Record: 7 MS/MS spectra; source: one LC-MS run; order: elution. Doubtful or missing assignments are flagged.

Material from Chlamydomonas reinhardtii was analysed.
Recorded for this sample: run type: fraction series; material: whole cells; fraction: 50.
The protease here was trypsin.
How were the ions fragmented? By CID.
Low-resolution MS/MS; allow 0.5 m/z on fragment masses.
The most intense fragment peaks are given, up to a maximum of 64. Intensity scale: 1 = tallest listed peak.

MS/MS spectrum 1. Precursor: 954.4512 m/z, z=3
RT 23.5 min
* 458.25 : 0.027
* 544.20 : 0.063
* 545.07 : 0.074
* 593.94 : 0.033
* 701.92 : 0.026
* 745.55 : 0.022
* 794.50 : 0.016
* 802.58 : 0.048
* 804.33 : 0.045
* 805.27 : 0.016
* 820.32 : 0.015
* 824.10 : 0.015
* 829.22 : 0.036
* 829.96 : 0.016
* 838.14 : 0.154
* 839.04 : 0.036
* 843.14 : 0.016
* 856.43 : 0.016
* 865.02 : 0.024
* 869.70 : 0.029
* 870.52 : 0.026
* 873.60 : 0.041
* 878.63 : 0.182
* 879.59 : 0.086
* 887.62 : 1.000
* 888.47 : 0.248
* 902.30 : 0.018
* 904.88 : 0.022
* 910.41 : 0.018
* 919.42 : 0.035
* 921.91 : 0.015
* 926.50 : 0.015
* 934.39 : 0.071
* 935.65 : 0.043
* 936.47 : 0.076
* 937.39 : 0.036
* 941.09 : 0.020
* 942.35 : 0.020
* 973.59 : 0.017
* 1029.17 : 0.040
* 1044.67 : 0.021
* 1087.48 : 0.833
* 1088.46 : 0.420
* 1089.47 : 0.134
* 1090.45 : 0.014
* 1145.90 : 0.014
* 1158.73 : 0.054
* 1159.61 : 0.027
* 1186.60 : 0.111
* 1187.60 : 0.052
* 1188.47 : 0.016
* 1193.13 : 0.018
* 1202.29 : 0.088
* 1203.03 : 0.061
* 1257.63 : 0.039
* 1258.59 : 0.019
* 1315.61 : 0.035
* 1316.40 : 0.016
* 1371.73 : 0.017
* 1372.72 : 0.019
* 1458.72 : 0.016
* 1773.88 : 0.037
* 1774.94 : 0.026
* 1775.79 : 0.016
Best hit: KKEEATGSAAATEGASNAVPADC(cam)VSPEGR as its M+1 isotope
How sure: 98%
Not ruled out: none close
Modifications: carbamidomethylation on C23; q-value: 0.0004
Marked peaks: 887.62 [b19++], 1087.48 [y10+], 1088.46 [y10+ 13C], 878.63 [b19-H2O++], 838.14 [b18++], 1186.60 [y11+], 1202.29 [b25++], 544.20 [y10++], 1158.73 [b24++], 1187.60 [y11+ 13C], 802.58 [b17++], 804.33 [y7+], 1029.17 [b22++], 1773.88 [b19+], 919.42 [y8+], 593.94 [y11++], 458.25 [y4+], 1774.94 [b19+ 13C], 701.92 [b15++], 745.55 [b16++], 1044.67 [b11+], 1458.72 [y14+], 805.27 [y7+ 13C]

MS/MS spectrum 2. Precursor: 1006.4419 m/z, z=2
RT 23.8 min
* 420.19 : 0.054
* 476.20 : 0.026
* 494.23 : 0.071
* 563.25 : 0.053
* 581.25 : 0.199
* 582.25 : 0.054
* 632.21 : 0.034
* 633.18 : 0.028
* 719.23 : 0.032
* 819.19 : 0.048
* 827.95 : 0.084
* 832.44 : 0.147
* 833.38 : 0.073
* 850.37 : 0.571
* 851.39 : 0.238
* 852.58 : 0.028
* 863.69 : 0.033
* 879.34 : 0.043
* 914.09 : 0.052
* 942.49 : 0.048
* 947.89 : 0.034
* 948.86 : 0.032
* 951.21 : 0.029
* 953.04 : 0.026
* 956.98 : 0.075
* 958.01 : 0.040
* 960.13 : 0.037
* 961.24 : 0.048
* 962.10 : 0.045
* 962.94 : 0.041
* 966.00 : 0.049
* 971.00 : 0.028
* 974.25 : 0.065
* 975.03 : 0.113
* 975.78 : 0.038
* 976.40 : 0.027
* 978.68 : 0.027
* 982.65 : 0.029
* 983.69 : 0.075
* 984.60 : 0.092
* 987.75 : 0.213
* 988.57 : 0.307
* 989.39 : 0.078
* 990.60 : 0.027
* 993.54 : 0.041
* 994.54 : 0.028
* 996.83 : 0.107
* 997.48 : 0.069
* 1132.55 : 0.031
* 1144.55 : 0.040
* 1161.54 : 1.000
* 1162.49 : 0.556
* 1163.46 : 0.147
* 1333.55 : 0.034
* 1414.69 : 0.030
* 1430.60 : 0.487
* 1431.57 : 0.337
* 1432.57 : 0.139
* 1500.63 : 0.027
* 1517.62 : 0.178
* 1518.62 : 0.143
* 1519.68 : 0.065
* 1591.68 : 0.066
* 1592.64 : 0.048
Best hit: ALTAHSPGDPANC(cam)SPDNMR as its M+1 isotope
How sure: 99%
Not ruled out: none close
Modifications: carbamidomethylation on C13; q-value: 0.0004
Marked peaks: 1161.54 [y10+], 850.37 [b9+], 1162.49 [y10+ 13C], 1430.60 [y13+], 1431.57 [y13+ 13C], 851.39 [b9+ 13C], 581.25 [b6+ or y10++], 1517.62 [y14+], 832.44 [b9-H2O+], 1518.62 [y14+ 13C], 996.83 [precursor-H2O++], 827.95 [y15++], 833.38 [b9-H2O+ 13C], 494.23 [b5+], 1591.68 [b16+], 420.19 [y3+], 563.25 [b6-H2O+], 1592.64 [b16+ 13C], 879.34 [y7+], 1144.55 [y10-NH3+], 632.21 [y5+], 1333.55 [y12+], 719.23 [y6+], 1132.55 [b12+], 976.40 [y8-NH3+], 1500.63 [y14-NH3+], 476.20 [b5-H2O+]

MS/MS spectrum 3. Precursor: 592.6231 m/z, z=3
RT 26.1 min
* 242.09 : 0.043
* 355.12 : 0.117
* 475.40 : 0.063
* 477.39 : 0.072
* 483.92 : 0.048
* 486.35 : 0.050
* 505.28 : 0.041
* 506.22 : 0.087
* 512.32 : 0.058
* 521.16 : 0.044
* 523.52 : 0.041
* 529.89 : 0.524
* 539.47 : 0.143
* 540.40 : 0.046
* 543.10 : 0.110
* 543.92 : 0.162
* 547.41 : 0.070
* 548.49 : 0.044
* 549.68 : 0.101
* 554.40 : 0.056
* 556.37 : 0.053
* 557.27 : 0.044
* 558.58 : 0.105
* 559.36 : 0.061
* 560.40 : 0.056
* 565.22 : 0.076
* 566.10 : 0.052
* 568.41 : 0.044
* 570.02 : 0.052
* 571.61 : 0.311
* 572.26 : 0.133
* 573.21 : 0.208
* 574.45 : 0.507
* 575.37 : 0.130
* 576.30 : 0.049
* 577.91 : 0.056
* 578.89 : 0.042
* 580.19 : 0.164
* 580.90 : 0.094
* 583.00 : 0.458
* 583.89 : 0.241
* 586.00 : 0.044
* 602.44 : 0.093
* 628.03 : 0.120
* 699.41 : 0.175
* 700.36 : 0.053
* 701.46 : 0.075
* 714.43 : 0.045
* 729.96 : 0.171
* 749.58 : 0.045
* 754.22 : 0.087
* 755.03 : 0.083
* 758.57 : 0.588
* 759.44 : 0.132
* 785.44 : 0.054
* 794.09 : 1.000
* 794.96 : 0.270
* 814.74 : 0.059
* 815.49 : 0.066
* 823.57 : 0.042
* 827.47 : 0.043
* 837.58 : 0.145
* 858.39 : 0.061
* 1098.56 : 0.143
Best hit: TSAGGFSHAGTHALFADK as its M+1 isotope
How sure: 99%
Not ruled out: none close
Modifications: none; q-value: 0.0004
Marked peaks: 794.09 [y16++], 758.57 [y15++], 529.89 [y16+++], 583.00 [b13-H2O++], 729.96 [y14++], 580.19 [a7+], 543.92 [b17+++], 837.58 [y17++], 628.03 [y12++], 506.22 [y15+++], 701.46 [y13++], 556.37 [b12++], 521.16 [b6+], 242.09 [b3-H2O+]

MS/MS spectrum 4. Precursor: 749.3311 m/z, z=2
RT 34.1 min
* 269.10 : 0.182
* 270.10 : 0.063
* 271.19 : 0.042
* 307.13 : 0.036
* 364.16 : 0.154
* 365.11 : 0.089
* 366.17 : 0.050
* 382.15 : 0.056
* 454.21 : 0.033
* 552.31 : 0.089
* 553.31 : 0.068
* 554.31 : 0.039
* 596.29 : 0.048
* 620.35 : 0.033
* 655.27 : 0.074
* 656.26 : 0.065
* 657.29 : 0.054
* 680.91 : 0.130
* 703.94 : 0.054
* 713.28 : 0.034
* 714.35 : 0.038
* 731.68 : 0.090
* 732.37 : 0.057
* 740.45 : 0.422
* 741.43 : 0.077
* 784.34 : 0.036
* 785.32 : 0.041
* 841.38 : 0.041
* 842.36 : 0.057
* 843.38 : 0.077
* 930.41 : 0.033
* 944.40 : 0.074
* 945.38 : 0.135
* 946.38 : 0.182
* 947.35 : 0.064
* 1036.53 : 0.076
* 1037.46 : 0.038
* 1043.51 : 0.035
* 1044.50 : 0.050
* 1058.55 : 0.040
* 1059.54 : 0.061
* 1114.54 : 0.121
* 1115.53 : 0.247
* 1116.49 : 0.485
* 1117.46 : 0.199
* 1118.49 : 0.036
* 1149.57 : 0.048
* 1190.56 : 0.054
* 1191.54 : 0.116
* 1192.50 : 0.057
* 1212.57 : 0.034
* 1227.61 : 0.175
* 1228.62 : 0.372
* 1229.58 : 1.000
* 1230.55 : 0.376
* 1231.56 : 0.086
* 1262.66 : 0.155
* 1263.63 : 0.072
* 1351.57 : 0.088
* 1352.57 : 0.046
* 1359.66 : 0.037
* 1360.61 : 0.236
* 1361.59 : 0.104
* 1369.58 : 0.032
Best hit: HMLGLC(cam)ESNFC(cam)K as its M+2 isotope
How sure: 50%
Not ruled out: HMLGLC(cam)ESN(deam)FC(cam)K as its M+1 isotope (prob. 40%)
Marked peaks, taking the likeliest candidate: 269.10 [b2+], 1227.61 [y10+], 364.16 [b3-H2O+], 1114.54 [y9+], 552.31 [b5+], 944.40 [y7+], 655.27 [y5+], 382.15 [b3+], 841.38 [b7+], 784.34 [y6+], 307.13 [y2+], 454.21 [y3+]

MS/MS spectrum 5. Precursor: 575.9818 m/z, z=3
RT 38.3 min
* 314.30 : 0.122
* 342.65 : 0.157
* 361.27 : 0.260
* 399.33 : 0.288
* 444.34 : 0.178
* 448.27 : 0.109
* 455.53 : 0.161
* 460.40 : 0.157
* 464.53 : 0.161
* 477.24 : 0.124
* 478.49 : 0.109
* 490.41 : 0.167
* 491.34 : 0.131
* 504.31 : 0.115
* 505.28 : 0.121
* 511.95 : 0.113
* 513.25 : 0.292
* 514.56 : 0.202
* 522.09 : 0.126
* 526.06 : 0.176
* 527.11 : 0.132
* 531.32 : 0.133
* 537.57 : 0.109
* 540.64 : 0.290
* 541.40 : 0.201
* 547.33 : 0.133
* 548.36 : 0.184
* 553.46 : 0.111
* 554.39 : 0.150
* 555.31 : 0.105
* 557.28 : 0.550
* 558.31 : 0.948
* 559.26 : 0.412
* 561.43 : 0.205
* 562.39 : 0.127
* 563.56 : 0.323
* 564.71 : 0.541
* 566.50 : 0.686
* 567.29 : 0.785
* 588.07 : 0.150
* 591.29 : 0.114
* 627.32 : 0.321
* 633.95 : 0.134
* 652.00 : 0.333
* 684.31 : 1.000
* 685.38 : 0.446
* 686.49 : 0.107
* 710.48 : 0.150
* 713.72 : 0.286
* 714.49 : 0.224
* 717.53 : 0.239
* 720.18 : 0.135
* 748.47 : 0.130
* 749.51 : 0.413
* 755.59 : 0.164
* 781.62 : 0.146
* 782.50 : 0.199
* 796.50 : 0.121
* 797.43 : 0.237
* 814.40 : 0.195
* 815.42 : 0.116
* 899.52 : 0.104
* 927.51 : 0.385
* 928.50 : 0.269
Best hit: LTDKWAVLIGGGSNHR as its M+2 isotope
How sure: 99%
Not ruled out: none close
Modifications: none; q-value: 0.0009
Marked peaks: 684.31 [y7+], 685.38 [y7+ 13C], 927.51 [b8+], 627.32 [y6+], 513.25 [y4+], 399.33 [y8++], 928.50 [b8+ 13C], 797.43 [y8+ or b7-NH3+], 814.40 [b7+], 755.59 [y14++], 464.53 [b8++], 633.95 [y12++], 505.28 [y10++], 815.42 [b7+ 13C]

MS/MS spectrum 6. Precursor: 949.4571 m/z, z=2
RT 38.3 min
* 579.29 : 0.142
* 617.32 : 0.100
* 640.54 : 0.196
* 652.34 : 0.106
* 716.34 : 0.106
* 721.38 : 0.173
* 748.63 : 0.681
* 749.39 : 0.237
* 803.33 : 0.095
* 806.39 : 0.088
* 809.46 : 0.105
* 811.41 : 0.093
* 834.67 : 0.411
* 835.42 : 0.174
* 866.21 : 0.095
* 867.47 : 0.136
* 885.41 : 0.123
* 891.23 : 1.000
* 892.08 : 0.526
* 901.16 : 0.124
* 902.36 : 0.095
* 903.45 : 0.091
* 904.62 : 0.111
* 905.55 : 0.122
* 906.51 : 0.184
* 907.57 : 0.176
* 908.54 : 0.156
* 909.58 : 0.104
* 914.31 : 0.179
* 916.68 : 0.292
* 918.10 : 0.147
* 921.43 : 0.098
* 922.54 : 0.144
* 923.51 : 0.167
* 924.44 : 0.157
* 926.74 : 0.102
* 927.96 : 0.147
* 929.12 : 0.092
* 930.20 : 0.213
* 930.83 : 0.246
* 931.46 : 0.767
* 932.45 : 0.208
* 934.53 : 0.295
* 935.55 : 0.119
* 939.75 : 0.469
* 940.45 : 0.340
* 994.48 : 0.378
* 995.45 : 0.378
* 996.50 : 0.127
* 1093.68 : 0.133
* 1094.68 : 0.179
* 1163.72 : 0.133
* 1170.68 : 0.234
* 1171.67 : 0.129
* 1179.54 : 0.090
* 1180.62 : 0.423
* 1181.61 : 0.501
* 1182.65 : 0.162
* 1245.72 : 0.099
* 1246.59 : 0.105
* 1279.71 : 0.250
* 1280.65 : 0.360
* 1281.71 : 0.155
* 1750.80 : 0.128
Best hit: DIGDTDVSVANTERFEK as its M+2 isotope
How sure: 90%
Not ruled out: DIGDTDVSVAN(deam)TERFEK as its M+1 isotope (prob. 10%)
Modifications: none; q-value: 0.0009
Marked peaks, taking the likeliest candidate: 891.23 [y16++], 748.63 [y13++], 939.75 [precursor-H2O++], 1180.62 [y10+], 834.67 [y15++], 994.48 [y8+], 1279.71 [y11+], 1170.68 [b12-H2O+], 640.54 [y11++], 906.51 [y7-NH3+], 923.51 [y7+], 579.29 [y4+], 1093.68 [y9+], 1171.67 [b12-H2O+ 13C], 905.55 [y7-H2O+], 716.34 [b7+], 809.46 [y6+], 617.32 [b6+], 803.33 [b8+]

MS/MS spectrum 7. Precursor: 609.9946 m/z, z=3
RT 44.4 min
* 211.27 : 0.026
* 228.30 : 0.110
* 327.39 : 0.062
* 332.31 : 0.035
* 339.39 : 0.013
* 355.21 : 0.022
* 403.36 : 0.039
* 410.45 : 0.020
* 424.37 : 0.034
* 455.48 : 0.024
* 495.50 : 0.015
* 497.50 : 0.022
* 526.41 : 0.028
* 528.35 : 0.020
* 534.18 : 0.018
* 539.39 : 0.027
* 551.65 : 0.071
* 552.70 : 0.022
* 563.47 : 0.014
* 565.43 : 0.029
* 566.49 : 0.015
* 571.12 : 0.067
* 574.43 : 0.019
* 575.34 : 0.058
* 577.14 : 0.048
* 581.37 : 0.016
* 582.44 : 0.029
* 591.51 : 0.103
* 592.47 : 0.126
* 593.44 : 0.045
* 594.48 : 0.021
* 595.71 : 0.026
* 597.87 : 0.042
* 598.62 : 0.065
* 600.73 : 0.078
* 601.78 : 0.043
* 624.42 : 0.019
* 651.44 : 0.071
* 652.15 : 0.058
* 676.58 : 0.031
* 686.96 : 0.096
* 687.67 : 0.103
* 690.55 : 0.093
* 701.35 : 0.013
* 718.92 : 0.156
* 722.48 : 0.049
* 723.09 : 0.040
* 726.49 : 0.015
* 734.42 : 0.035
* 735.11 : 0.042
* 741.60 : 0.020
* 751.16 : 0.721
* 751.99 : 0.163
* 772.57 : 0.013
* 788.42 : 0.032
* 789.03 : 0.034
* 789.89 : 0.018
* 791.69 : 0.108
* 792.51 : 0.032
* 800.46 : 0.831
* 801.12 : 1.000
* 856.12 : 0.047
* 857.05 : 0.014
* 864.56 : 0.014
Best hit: VQVGAATVPFRPEWNR as its M+1 isotope
How sure: 99%
Not ruled out: none close
Modifications: none; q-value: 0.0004
Marked peaks: 800.46 [y14++], 751.16 [y13++], 228.30 [b2+ or b5++], 791.69 [y14-H2O++], 686.96 [y11++], 651.44 [y10++], 327.39 [b3+], 722.48 [y12++], 526.41 [b6+]